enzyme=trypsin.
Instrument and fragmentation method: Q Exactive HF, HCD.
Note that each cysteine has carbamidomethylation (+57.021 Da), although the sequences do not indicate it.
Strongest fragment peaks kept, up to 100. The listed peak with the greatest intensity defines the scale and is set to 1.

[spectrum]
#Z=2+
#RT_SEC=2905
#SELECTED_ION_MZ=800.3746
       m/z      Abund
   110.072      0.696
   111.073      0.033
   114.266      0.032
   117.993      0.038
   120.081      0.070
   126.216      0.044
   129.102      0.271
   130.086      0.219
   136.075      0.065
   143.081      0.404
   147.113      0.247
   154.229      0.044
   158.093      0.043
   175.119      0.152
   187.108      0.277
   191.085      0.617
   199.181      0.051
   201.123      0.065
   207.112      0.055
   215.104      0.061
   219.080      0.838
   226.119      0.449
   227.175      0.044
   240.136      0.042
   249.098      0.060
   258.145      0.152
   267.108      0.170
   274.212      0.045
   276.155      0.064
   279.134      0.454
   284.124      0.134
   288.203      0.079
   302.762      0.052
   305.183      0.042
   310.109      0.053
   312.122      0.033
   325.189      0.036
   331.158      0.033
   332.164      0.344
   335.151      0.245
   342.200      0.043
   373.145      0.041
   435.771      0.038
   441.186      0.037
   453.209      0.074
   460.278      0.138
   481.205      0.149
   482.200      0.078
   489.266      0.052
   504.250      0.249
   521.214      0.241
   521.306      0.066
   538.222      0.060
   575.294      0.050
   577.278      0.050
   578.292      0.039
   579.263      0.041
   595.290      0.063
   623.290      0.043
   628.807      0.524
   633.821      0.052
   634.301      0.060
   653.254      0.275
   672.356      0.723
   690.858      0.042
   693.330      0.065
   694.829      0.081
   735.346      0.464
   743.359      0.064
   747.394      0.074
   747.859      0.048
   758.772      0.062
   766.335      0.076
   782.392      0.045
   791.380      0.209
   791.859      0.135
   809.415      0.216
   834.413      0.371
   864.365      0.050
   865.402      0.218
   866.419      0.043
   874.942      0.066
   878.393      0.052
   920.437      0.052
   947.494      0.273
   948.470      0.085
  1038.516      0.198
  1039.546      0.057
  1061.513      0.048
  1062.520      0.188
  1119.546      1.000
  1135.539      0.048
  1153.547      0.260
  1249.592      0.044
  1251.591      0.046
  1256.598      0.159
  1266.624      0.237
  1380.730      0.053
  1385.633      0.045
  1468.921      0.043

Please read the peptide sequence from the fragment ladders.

Precursor m/z 800.3746, charge 2+, neutral mass 1598.735 Da.

With water plus a proton (19.018) as the starting point, the y ladder from the C-terminus reads:
y1 175.119: +156.101 = R
y2 335.151: +160.032 = C(+57.02)
y? 521.214: +186.063 = a mass that would fit W, or A + D, or E + G
y? 634.301: +113.087 = L/I
y? 735.346: +101.045 = T
y? 834.413: +99.067 = V
y? 947.494: +113.081 = L/I
y? 1062.520: +115.026 = D
y? 1119.546: +57.026 = G
y? 1256.598: +137.052 = H
y? 1385.633: +129.035 = E
What remains between the final y ion and the whole peptide (MH+)? 214.11 = a mass that would fit D + V

b ladder as read from the N-terminus, with a proton (1.007) as the base:
b2 215.104: +214.097 = a mass that would fit D + V
b4 481.205: +266.101 = a mass that would fit E + H
b5 538.222: +57.017 = G
b6 653.254: +115.032 = D
b7 766.335: +113.081 = L/I
b8 865.402: +99.067 = V

That gives <214.097>EHGDLVTL<186.063>CR; these steps do not settle the rest. Leu and Ile weigh the same, so both are written L.

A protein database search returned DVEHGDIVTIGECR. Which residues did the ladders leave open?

- DV: calculated 214.095, observed 214.097
- GE: calculated 186.064, observed 186.063
The peptide's calculated mass is 1598.736 Da.

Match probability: 99%
Peak identities:
immonium H: 110.072
immonium H isotope: 111.073
y1-NH3: 158.093
y1: 175.119
a2: 187.108
b2: 215.104
y2: 335.151
a4: 453.209
b4: 481.205
y4: 521.214
b5: 538.222
y11²⁺: 628.807
y5: 634.301
b6: 653.254
y12²⁺: 693.330
y6: 735.346
b7: 766.335
p-H2O²⁺: 791.380
p-NH3²⁺: 791.859
y7: 834.413
b8: 865.402
y8: 947.494
b10-H2O: 1061.513
y9: 1062.520
y10: 1119.546
y11: 1256.598
y12: 1385.633